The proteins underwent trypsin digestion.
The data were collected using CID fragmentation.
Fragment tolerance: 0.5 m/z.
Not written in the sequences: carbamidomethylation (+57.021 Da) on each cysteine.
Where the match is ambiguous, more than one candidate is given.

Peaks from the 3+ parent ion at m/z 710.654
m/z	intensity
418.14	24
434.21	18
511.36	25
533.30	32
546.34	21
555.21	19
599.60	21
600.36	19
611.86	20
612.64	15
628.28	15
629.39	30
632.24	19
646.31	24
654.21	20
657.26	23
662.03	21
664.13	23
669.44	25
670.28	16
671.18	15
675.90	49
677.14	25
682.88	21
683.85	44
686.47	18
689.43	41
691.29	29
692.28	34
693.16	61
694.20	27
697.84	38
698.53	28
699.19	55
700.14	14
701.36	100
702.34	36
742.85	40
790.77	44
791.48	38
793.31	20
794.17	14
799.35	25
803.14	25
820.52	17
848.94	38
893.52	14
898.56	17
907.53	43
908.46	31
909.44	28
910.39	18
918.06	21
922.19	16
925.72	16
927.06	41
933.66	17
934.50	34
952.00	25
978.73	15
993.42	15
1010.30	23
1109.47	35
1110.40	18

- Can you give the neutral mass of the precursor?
  Applying (m/z − 1.00728) × 3 yields 2128.940 Da.

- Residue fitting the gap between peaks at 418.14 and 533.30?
  Gap 115.16: aspartate (D), residue mass 115.03.

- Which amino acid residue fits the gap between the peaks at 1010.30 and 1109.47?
  Observed 99.17, residue mass 99.07, matched to valine (V).

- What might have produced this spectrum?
  - NYGVTCDAEVLDM[+15.9949]LDTAAR (confident, 99%)

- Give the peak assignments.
  907.53 b(16) 2+, 927.06 y(17) 2+, 742.85 b(13) 2+, 848.94 y(15) 2+, 1109.47 b(10), 533.30 y(5), 629.39 y(6)-NH3, 511.36 y(9) 2+, 799.35 b(14) 2+, 669.44 b(12) 2+, 646.31 y(6), 418.14 y(4), 1010.30 b(9), 793.31 y(7) or b(7)-NH3, 611.86 b(11) 2+, 555.21 b(10) 2+, 1110.40 b(10) isotope, 434.21 b(4), 898.56 y(16) 2+ or b(16)-H2O 2+, 978.73 b(18) 2+

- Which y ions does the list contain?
  y4, y5, y6, y9, y15 and y17.

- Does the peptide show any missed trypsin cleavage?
  None present.

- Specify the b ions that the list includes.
  b4, b9, b10, b11, b12, b13, b14, b16 and b18.

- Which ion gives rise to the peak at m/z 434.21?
  What appears at m/z 434.21 is b(4), namely the first 4 residues (NYGV), charge 1+.